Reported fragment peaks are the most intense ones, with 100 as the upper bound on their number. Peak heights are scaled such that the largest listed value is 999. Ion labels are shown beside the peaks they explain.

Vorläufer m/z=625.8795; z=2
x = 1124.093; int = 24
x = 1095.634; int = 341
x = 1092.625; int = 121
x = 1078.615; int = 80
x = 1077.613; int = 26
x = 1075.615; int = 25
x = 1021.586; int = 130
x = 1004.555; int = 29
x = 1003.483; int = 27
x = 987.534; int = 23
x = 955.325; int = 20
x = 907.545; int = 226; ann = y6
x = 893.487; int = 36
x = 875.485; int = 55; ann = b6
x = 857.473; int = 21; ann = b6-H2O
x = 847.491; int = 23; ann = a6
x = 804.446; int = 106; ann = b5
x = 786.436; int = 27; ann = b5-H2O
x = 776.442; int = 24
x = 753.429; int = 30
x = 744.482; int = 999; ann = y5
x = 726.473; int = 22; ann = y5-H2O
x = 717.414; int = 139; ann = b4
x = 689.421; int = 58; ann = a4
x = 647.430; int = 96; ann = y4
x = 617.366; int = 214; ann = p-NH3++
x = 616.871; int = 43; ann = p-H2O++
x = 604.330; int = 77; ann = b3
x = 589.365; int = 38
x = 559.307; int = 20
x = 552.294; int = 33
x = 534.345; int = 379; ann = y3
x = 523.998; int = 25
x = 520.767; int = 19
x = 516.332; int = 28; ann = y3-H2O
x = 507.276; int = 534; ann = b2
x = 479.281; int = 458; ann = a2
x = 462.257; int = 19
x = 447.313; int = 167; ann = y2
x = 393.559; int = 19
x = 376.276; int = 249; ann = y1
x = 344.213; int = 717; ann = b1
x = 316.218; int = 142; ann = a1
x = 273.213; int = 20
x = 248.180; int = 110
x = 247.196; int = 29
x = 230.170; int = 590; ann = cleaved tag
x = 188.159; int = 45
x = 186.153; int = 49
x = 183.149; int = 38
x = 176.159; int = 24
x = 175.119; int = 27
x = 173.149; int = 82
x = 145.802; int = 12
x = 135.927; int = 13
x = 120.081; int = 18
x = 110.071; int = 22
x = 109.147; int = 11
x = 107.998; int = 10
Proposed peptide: [TMT6plex]-NYPISAK[TMT6plex] - high
Elemental formula: C52[13C]8H97N11[15N]2O15
Bonds covered: 6 of 6
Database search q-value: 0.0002
Protein: Actin cross-linking family 7 (MACF1, A0A8C0TGK1)
Order not shown by the fragments: none

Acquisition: Organism(s): Canis lupus familiaris. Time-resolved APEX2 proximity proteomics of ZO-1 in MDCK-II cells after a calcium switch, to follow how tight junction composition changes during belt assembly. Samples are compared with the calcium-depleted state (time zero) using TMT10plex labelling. Conditions of this sample: strain: MDCK-II. Peptides were produced with trypsin as the protease. Mass spectrometer used: Orbitrap Fusion Lumos.